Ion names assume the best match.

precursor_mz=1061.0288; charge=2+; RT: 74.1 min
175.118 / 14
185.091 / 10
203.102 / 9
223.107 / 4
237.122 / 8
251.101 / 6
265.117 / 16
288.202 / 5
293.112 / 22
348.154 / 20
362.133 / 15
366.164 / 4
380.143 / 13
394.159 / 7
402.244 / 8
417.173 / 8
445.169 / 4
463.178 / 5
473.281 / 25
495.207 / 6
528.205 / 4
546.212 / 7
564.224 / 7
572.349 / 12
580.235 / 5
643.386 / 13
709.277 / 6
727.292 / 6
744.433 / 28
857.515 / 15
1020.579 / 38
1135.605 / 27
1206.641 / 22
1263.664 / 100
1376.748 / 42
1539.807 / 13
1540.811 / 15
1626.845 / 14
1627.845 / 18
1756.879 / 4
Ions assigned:
y1 +R	175.118
y2 +L	288.202
y3 +N	402.244
y4 +A	473.281
y5 +V	572.349
y6 +A	643.386
y7 +T	744.433
y8 +I	857.515
y9 +Y	1020.579
y10 +D	1135.605
y11 +A	1206.641
y12 +G	1263.664
y13 +L	1376.748
y14 +Y	1539.807
y15 +S	1626.845
b2 +TT	203.102
b3 +Y	366.164
b4 +E	495.207
b2-H2O	185.091
b3-H2O	348.154
b5-H2O	564.224
b6-H2O	727.292
int. SY-CO	223.107
int. TY-CO	237.122
int. SY	251.101
int. TY	265.117
int. YE	293.112
int. YES-H2O	362.133
int. YES	380.143
int. TYE	394.159
y14 M+1	1540.811
y15 M+1	1627.845
What it could be:
* TTYESYLGADYITAVANLR (prob. 99%)
Precursor error: +0.2 ppm | Intensity explained: 93% | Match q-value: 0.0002 | Neutral mass: 2120.043 Da | Order not fixed by the main ion series: none

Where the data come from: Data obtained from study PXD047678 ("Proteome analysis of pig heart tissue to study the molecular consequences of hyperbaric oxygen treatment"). Species of origin: Sus scrofa domesticus. For digestion, trypsin was used. The fragmentation method was HCD, and the measurements were made on Q Exactive.